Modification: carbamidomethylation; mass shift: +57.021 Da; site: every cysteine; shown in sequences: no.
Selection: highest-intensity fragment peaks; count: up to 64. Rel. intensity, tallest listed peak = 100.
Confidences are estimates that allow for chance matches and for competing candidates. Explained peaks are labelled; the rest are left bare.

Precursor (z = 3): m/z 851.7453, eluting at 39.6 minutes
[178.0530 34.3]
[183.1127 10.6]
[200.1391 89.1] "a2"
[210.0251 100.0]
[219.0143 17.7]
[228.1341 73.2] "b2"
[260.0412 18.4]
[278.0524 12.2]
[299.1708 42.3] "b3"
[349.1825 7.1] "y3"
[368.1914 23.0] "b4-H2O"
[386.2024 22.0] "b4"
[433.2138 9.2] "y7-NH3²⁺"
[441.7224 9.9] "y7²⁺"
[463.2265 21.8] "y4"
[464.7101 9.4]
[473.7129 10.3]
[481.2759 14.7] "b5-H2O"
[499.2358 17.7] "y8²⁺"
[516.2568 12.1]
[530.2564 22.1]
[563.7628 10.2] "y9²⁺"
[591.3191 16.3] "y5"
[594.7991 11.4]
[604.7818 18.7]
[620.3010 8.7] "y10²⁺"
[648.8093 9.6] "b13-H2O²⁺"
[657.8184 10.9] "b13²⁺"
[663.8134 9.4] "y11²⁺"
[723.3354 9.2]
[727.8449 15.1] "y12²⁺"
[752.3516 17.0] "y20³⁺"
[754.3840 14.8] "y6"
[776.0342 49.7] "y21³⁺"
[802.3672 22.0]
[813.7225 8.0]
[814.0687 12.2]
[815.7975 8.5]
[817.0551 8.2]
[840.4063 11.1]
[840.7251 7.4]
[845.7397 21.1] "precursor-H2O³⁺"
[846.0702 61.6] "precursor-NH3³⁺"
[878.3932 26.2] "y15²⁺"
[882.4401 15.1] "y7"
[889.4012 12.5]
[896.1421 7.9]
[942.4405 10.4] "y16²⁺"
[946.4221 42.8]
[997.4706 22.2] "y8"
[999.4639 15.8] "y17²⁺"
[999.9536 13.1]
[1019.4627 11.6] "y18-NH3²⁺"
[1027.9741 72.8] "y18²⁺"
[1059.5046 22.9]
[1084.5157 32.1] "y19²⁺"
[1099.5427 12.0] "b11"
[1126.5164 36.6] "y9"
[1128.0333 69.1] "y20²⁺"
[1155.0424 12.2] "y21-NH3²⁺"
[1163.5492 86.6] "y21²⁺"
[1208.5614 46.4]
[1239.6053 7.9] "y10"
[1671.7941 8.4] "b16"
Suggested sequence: NLASIGNKGEDQSIEDQYKNSSR
Reliability: 0.99
Modified residues: none | Error: +1.5 ppm | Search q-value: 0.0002 | Species: Homo sapiens | Measured neutral mass: 2552.214 Da | Order not shown by the fragments: N1-L2, G9-D11, S21-R23

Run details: The sample analysed here came from Homo sapiens. Experimental condition: strain: HEK293T; material: cells; genotype: FLAG-KAP1 overexpression. Digestion enzyme: trypsin. Fragment spectra were generated by HCD and measured on Q Exactive.